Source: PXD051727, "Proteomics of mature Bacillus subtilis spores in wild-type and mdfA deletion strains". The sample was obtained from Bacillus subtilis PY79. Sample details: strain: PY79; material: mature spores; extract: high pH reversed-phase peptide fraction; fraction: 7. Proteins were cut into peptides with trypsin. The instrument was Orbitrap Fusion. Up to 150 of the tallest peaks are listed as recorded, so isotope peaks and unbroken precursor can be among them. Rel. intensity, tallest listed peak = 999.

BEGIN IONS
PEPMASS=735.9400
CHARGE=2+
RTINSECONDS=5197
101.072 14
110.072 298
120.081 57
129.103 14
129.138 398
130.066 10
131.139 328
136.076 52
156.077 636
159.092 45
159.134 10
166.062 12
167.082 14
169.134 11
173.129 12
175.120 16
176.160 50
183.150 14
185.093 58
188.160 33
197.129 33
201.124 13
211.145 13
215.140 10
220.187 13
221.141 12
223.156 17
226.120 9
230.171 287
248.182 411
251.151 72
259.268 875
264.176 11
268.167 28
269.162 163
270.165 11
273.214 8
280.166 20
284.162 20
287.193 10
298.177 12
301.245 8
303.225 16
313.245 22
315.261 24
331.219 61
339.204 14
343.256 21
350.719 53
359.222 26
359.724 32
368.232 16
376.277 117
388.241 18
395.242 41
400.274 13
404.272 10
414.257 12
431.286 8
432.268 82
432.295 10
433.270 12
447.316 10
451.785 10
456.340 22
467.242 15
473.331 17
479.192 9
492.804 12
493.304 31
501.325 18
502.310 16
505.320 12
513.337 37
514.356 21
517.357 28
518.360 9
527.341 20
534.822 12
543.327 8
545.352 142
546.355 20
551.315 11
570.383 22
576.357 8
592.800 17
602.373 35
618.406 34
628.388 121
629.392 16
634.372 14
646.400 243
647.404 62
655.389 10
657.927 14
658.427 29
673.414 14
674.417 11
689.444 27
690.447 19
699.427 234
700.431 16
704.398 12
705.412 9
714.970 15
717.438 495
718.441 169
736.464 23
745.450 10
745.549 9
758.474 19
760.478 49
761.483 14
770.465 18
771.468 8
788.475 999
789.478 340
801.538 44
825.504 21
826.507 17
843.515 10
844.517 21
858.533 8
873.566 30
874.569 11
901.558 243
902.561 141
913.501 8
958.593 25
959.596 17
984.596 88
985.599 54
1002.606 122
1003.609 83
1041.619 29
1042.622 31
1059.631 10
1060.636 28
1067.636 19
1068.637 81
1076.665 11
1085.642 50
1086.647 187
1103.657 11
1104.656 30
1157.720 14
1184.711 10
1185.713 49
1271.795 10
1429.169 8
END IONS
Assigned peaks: 156.08 (y1 +H) | 269.16 (y2 +L) | 368.23 (y3 +V) | 331.22 (b1 +[TMT6plex]-T) | 432.27 (b2 +T) | 545.35 (b3 +L) | 646.40 (b4 +T) | 717.44 (b5 +A) | 788.48 (b6 +A) | 901.56 (b7 +I) | 1002.61 (b8 +T) | 1103.66 (b9 +T) | 251.15 (y2-18) | 414.26 (b2-18) | 527.34 (b3-18) | 628.39 (b4-18) | 699.43 (b5-18) | 770.47 (b6-18) | 984.60 (b8-18) | 1085.64 (b9-18) | 1184.71 (b10-18) | 303.23 (a1) | 404.27 (a2) | 517.36 (a3) | 618.41 (a4) | 689.44 (a5) | 760.48 (a6) | 873.57 (a7) | 173.13 (int. TV-28) | 197.13 (int. TL-18) | 201.12 (int. TV) | 215.14 (int. TL) | 110.07 (imm(H)) | 230.17 (intact tag) | 129.14 (tag reporter) | 131.14 (tag reporter) | 270.17 (y2 M+1) | 433.27 (b2 M+1) | 518.36 (a3 M+1) | 546.36 (b3 M+1) | 629.39 (b4-18 M+1) | 647.40 (b4 M+1) | 690.45 (a5 M+1) | 700.43 (b5-18 M+1) | 718.44 (b5 M+1) | 761.48 (a6 M+1) | 771.47 (b6-18 M+1) | 789.48 (b6 M+1) | 874.57 (a7 M+1) | 902.56 (b7 M+1) | 985.60 (b8-18 M+1) | 1003.61 (b8 M+1)
Best hit: [TMT6plex]-TTLTAAITTVLH - 0.99
Modifications: a TMT 6/10/11-plex tag on the N-terminus
Formula: C63[13C]4H116N15[15N]O20
Theoretical neutral mass: 1469.8656 Da
Mass error: -0.1 ppm
Intensity explained: 65%
Peptide ends: one end was not made by the enzyme
Order not shown by the fragments: none